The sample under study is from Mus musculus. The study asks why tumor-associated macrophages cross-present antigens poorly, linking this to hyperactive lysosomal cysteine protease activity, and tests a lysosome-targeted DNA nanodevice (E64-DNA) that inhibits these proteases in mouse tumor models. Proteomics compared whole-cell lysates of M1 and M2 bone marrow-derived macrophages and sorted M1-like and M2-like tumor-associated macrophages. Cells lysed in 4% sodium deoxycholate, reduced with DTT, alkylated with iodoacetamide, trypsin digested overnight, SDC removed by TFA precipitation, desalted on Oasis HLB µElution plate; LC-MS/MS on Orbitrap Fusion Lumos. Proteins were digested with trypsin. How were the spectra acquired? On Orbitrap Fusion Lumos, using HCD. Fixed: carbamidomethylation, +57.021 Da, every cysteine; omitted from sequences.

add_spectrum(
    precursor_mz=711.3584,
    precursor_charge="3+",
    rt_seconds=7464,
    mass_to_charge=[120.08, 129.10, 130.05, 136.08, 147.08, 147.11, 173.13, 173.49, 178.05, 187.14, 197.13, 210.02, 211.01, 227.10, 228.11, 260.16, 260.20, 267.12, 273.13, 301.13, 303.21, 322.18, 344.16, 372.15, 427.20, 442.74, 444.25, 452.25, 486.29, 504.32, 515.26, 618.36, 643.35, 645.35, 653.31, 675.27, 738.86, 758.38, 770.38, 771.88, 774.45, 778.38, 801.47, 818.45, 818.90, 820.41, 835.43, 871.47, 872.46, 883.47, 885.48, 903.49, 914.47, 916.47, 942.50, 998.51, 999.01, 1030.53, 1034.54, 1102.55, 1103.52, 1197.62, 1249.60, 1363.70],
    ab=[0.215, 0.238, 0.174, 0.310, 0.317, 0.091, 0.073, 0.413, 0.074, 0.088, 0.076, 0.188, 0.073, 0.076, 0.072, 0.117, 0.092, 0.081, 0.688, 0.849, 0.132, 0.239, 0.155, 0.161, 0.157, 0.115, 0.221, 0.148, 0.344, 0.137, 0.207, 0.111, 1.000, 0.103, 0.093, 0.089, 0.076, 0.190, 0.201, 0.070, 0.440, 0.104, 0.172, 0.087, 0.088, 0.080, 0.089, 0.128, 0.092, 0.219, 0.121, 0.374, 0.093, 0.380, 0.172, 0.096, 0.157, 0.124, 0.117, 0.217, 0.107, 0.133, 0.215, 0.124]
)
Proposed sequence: HYPVSSVIFCALDPQDRK
Match probability: 99%
Formula: C95H146N26O28S; Calculated mass: 2131.0521 Da; Precursor error: +0.6 ppm; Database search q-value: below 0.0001; Protein match: Tensin-3 (Tns3, Q5SSZ5); Species: Mus musculus; Precursor neutral mass: 2131.053 Da; Residues the ladder does not order: H1-Y2, P3-V7, P14-D16
Peak identities: 147.11: y1; 303.21: y2; 643.35: y5; 322.18: y5^2; 758.38: y6; 871.47: y7; 942.50: y8; 1102.55: y9; 1249.60: y10; 916.47: y16^2; 301.13: b2; 770.38: b7; 883.47: b8; 1030.53: b9; 129.10: y1-18; 653.31: b6-18; 273.13: a2; 197.13: int. PV; 120.08: immonium F; 136.08: immonium Y